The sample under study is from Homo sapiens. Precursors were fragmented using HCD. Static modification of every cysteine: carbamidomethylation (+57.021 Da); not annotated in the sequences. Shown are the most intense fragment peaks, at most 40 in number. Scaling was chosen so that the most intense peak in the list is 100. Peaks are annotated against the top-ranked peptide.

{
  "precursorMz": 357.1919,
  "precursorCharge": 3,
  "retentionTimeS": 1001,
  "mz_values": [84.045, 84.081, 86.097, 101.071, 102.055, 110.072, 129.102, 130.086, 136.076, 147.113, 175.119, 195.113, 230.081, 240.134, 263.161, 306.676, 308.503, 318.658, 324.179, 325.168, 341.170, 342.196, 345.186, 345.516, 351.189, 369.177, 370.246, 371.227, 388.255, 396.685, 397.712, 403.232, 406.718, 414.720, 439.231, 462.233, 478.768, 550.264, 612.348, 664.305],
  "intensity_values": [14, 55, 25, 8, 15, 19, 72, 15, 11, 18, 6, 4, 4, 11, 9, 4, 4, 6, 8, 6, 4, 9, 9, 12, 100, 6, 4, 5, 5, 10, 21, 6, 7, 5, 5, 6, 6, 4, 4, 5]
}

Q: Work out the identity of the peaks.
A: 147.113 (y_1); 388.255 (y_3); 263.161 (y_4(2+)); 612.348 (y_5); 306.676 (y_5(2+)); 342.196 (y_6(2+)); 406.718 (y_7(2+)); 462.233 (b_8(2+)); 129.102 (y_1-H2O); 130.086 (y_1-NH3); 370.246 (y_3-H2O); 371.227 (y_3-NH3); 397.712 (y_7-H2O(2+)); 240.134 (b_2-H2O); 369.177 (b_3-H2O); 664.305 (b_6-H2O); 396.685 (b_7-H2O(2+)); 102.055 (a_1); 351.189 (parent-H2O(3+)); 84.045 (E-H2O immonium); 84.081 (K-NH3 immonium); 86.097 (L/I immonium); 101.071 (Q immonium); 110.072 (H immonium)

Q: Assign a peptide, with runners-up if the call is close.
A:
1) EKEASHQLK, probability 0.99